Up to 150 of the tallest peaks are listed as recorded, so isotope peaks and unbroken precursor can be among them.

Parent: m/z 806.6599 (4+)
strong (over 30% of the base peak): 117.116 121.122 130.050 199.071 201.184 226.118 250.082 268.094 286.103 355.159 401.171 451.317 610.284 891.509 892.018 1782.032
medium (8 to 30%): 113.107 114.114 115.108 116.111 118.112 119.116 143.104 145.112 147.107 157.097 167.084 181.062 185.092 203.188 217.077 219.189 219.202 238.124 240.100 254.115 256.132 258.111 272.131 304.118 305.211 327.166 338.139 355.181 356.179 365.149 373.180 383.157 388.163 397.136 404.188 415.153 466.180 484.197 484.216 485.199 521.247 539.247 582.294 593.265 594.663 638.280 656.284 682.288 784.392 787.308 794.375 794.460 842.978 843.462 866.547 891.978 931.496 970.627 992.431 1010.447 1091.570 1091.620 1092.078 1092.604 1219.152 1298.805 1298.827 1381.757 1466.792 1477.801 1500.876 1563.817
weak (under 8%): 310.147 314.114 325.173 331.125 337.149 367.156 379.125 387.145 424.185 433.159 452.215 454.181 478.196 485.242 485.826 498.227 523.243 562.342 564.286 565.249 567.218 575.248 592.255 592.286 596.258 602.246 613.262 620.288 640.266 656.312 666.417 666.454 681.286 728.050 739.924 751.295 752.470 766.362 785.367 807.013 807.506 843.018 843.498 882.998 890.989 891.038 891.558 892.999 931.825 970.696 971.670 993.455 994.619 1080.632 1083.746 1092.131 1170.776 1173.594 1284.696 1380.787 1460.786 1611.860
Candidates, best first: {"(ac)-SSSEPQEPSAPSSEPPSSDQSISK(itraq8)K(itraq8)": "fairly confident, 90%"}
PTMs: acetylation on the N-terminus, an iTRAQ 8-plex tag on K24 and an iTRAQ 8-plex tag on K25 | Elemental formula: C121[13C]14H219N35[15N]2O53 | Calculated monoisotopic mass: 3222.5989 Da | Mass error: +3.6 ppm | Intensity explained: 42% | Bond coverage: 15 of 24 | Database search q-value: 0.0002 | Order not shown by the fragments: P5-E7, P8-A10, P11-E14, S18-D19, S23-K24
Ion assignments: 451.317 is y1, 485.826 is y3²⁺, 1083.746 is y4, 1170.776 is y5, 1298.827 is y6, 1500.876 is y8, 794.460 is y9²⁺, 842.978 is y10²⁺, 1782.032 is y11, 891.509 is y11²⁺, 1091.570 is y15²⁺, 728.050 is y15³⁺, 1219.152 is y18²⁺, 130.050 is b1, 217.077 is b2, 304.118 is b3, 433.159 is b4, 787.308 is b7, 882.998 is y11-NH3²⁺, 199.071 is b2-H2O, 286.103 is b3-H2O, 415.153 is b4-H2O, 640.266 is b6-H2O, 331.125 is internal SDQ, 337.149 is internal EPQ-H2O, 355.159 is internal EPQ, 452.215 is internal PQEP, 539.247 is internal PQEPS, 610.284 is internal PQEPSA, 305.211 is tag ion, 113.107 is reporter, 114.114 is reporter, 115.108 is reporter, 116.111 is reporter, 117.116 is reporter, 118.112 is reporter, 119.116 is reporter, 121.122 is reporter, 892.018 is y11²⁺ M+1, 1092.078 is y15²⁺ M+1

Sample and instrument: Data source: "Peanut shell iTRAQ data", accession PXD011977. The sample under study is from Arachis hypogaea. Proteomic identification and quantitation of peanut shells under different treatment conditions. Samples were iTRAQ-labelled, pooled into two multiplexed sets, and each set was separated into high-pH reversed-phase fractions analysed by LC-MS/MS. Experimental condition: run type: fraction series; material: shell; extract: high-pH reversed-phase peptide fraction; itraq channels: mixed treatment conditions. Digestion of the proteins employed trypsin. The instrument in this experiment was TripleTOF 5600.